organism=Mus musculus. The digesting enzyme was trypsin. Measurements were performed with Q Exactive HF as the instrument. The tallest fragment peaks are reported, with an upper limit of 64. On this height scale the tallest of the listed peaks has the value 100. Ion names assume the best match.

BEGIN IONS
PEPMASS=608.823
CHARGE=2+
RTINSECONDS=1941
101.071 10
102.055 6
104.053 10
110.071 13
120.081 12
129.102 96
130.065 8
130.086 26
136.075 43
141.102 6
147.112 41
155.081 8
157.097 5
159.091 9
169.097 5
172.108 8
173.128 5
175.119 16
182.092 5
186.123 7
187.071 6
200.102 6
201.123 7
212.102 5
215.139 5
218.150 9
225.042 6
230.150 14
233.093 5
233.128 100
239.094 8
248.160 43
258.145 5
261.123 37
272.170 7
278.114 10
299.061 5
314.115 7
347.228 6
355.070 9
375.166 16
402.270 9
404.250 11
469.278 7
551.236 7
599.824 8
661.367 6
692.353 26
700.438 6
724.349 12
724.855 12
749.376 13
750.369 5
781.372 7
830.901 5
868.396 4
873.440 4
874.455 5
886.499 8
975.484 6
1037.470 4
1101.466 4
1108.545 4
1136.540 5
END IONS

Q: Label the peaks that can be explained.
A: y1 147.112 | y2 218.150 | y4 402.270 | y7 700.438 | y9 886.499 | b2 200.102 | y1-H2O 129.102 | y1-NH3 130.086 | y2-NH3 201.123 | b2-H2O 182.092 | b3-NH3 314.115 | b9-H2O 868.396 | a1 101.071 | a2 172.108 | imm. E 102.055 | imm. M 104.053

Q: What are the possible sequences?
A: QAMGEQAVALAK
Match confidence: firm
Other possibilities: none close

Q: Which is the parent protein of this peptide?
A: Propionyl-CoA carboxylase alpha chain, mitochondrial (Pcca, Q91ZA3), residues 310 to 321.

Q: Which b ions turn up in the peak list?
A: b2.

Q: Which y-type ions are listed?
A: y1, y2, y4, y7 and y9.

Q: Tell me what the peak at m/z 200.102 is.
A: At m/z 200.102: b2, corresponding to the first 2 residues (QA), charge 1+.